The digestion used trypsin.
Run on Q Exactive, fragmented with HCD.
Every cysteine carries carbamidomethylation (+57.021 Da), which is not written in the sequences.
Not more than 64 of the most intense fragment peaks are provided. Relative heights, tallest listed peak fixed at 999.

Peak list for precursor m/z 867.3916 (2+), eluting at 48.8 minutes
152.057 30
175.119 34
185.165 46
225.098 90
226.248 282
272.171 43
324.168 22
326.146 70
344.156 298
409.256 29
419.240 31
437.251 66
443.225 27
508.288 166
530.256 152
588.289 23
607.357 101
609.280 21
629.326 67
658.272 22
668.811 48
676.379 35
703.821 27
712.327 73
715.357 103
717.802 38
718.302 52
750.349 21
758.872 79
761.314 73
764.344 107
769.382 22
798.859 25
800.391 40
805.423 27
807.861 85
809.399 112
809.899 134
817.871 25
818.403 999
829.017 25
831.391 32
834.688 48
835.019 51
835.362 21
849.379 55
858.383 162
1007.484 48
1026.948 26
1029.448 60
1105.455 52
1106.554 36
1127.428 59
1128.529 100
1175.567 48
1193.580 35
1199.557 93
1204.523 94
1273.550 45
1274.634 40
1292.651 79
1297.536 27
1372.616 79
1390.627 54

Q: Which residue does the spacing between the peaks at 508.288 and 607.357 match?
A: Delta = 99.069; match: valine (V) (residue mass 99.068).

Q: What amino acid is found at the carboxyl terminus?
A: Threonine (T).

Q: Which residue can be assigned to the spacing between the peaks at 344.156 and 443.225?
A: For a gap of 99.069, the match is valine (V), with residue mass 99.068.

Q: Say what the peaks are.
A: [(344.156, "y3"), (443.225, "y4"), (530.256, "y5"), (629.326, "y6"), (831.391, "y8"), (1127.428, "y10"), (1297.536, "y12"), (717.802, "y13++"), (761.314, "y14++"), (437.251, "b4"), (508.288, "b5"), (607.357, "b6"), (1105.455, "b10"), (1204.523, "b11"), (1390.627, "b13"), (764.344, "b14++"), (807.861, "b15++"), (326.146, "y3-H2O"), (1029.448, "y10-H3PO4"), (1199.557, "y12-H3PO4"), (668.811, "y13-H3PO4++"), (712.327, "y14-H3PO4++"), (419.240, "b4-H2O"), (676.379, "b7-H3PO4"), (805.423, "b8-H3PO4"), (1007.484, "b10-H3PO4"), (1106.554, "b11-H3PO4"), (1193.580, "b12-H3PO4"), (1273.550, "b12-H2O"), (1292.651, "b13-H3PO4"), (1372.616, "b13-H2O"), (715.357, "b14-H3PO4++"), (758.872, "b15-H3PO4++"), (798.859, "b15-H2O++"), (185.165, "a2"), (409.256, "a4"), (818.403, "precursor-H3PO4++"), (858.383, "precursor-H2O++"), (225.098, "internal SH"), (324.168, "internal SVH"), (718.302, "y13++ isotope")]

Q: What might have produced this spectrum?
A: VLSHAVS(ph)ESDVSVHST, good, 95%; VLSHAVSES(ph)DVSVHST, speculative, 5%

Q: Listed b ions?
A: b4, b5, b6, b10, b11, b13, b14 and b15.

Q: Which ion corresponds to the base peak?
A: m/z 818.403 is assigned as precursor-H3PO4++, that is, the whole peptide after loss of phosphoric acid.

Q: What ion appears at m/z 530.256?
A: Peak m/z 530.256 -> y5: the last 5 residues (SVHST), charge 1+.